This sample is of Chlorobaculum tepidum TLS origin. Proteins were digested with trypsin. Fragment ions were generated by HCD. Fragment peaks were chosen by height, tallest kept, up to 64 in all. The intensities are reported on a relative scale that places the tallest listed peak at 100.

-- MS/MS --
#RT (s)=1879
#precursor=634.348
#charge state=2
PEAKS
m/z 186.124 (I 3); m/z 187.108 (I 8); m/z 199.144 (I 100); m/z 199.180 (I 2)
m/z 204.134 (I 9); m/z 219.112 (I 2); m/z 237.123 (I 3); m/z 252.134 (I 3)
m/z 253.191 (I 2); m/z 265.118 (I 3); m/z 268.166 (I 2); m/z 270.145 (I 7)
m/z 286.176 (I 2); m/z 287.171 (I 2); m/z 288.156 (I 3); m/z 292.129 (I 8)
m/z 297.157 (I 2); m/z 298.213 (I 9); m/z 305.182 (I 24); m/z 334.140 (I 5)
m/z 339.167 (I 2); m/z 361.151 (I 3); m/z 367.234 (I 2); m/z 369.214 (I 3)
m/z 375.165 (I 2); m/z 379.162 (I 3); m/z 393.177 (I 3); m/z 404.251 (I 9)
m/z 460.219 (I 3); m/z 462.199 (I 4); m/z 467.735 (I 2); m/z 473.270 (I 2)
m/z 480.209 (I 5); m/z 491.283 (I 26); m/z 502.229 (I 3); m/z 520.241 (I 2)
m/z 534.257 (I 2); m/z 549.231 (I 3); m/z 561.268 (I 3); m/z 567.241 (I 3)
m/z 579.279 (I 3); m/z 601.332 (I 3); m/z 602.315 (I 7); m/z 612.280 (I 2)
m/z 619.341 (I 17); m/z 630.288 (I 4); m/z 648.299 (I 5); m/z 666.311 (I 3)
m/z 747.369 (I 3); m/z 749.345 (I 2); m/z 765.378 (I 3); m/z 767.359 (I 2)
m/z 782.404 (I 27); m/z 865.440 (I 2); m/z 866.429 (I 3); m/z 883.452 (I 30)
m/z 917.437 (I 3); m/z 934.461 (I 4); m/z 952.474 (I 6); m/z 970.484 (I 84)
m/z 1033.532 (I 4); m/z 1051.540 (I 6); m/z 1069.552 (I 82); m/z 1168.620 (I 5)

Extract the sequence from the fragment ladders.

Given a precursor m/z of 634.348 and a charge of 2+, the neutral mass equals 1266.681 Da.

Reading from the C-terminal end, the y series starts at water plus a proton (19.018):
y2 204.134: +185.116 = a gap that may be G + K (this step gives no order)
y3 305.182: +101.048 = T
y4 404.251: +99.069 = V
y5 491.283: +87.032 = S
y6 619.341: +128.058 = Q
y7 782.404: +163.063 = Y
y8 883.452: +101.048 = T
y9 970.484: +87.032 = S
y10 1069.552: +99.068 = V
y11 1168.620: +99.068 = V
Remaining mass between the last y ion and MH+: 99.07 = V

The b ladder begins at 1.007 (a proton) and is read from the N-terminus:
b2 199.144: +198.137 = perhaps V + V
b3 298.213: +99.069 = V

These singly charged ions give only part of the sequence: VVVSTYQSVT[gap 185.116].

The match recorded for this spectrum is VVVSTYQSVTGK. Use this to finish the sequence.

The gap of 185.116 is GK, calculated 185.116.
Its calculated mass is 1266.682 Da, and the precursor gives 1266.681.

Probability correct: 99%
Peak identities: 204.134 [y_2], 305.182 [y_3], 404.251 [y_4], 491.283 [y_5], 619.341 [y_6], 782.404 [y_7], 883.452 [y_8], 970.484 [y_9], 1069.552 [y_10], 1168.620 [y_11], 199.144 [b_2], 298.213 [b_3], 186.124 [y_2-H2O], 187.108 [y_2-NH3], 287.171 [y_3-H2O], 288.156 [y_3-NH3], 473.270 [y_5-H2O], 601.332 [y_6-H2O], 602.315 [y_6-NH3], 765.378 [y_7-NH3], 865.440 [y_8-H2O], 866.429 [y_8-NH3], 952.474 [y_9-H2O], 1051.540 [y_10-H2O], 367.234 [b_4-H2O], 237.123 [int TY-CO], 265.118 [int TY], 268.166 [int VVS-H2O], 286.176 [int VVS], 292.129 [int YQ], 361.151 [int YQS-H2O], 375.165 [int TYQ-H2O], 379.162 [int YQS], 393.177 [int TYQ], 480.209 [int STYQ]